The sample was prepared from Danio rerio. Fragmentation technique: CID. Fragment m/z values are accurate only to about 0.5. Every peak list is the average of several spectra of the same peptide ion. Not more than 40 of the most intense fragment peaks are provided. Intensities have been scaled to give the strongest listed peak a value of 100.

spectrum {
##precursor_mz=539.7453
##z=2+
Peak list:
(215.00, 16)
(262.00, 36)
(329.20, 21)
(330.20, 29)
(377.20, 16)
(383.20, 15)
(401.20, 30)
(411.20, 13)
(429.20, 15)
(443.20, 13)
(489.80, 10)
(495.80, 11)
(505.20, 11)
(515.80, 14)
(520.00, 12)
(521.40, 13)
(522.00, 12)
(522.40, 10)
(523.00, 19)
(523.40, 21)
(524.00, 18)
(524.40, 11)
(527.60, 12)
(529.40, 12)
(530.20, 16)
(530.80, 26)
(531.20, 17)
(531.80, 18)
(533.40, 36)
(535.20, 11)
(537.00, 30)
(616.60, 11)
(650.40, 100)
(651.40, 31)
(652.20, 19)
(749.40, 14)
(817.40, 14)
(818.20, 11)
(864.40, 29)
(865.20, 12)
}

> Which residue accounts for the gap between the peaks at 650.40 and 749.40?
The match is valine (V): gap 99.00, residue mass 99.07.

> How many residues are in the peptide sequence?
Length: 9 residues.

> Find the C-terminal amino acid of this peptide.
Arginine [R].

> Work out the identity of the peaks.
262.00 -> y2 | 377.20 -> y3 | 650.40 -> y5 | 749.40 -> y6 | 864.40 -> y7 | 215.00 -> b2 | 330.20 -> b3 | 429.20 -> b4 | 817.40 -> b7 | 411.20 -> b4-H2O | 401.20 -> a4 | 530.80 -> precursor-H2O²⁺ | 651.40 -> y5 13C

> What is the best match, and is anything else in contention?
VDDVIC(cam)DSR
Confidence in the match: very high
Other contenders: none

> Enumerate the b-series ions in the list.
b2, b3, b4 and b7.

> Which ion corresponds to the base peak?
The ion at m/z 650.40 is y5, corresponding to the last 5 residues (ICDSR), charge 1+.

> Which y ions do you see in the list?
y2, y3, y5, y6 and y7.

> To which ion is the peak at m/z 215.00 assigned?
What appears at m/z 215.00 is b2, namely the first 2 residues (VD), charge 1+.